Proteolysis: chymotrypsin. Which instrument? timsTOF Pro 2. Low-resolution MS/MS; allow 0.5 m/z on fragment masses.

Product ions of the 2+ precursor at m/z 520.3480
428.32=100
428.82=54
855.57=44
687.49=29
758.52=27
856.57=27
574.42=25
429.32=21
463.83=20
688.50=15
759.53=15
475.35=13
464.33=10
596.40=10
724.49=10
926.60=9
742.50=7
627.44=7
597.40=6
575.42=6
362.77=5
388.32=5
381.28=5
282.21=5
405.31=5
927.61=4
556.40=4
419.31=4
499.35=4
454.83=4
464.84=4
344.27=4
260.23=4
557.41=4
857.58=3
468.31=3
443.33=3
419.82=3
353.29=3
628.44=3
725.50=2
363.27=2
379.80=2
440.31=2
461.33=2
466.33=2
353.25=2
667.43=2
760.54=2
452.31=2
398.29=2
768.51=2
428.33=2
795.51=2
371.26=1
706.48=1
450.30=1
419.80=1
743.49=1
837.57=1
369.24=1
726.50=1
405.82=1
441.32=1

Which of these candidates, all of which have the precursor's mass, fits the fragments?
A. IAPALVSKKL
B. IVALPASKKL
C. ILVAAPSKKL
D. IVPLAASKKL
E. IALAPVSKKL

It's A: IAPALVSKKL. Matched b and y ions stand at 16 for A, 6 for B, 7 for C, 6 for D and 13 for E.

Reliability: almost certain
Interpreted peaks:
| m/z | ion |
|---|---|
| 260.23 | y(2) |
| 388.32 | y(3) |
| 475.35 | y(4) |
| 574.42 | y(5) |
| 687.49 | y(6) |
| 344.27 | y(6)^2 |
| 758.52 | y(7) |
| 379.80 | y(7)^2 |
| 855.57 | y(8) |
| 428.32 | y(8)^2 |
| 926.60 | y(9) |
| 463.83 | y(9)^2 |
| 282.21 | b(3) |
| 353.29 | b(4) |
| 466.33 | b(5) |
| 556.40 | y(5)-H2O |
| 575.42 | y(5) isotope |
| 688.50 | y(6) isotope |
| 759.53 | y(7) isotope |
| 856.57 | y(8) isotope |
| 927.61 | y(9) isotope |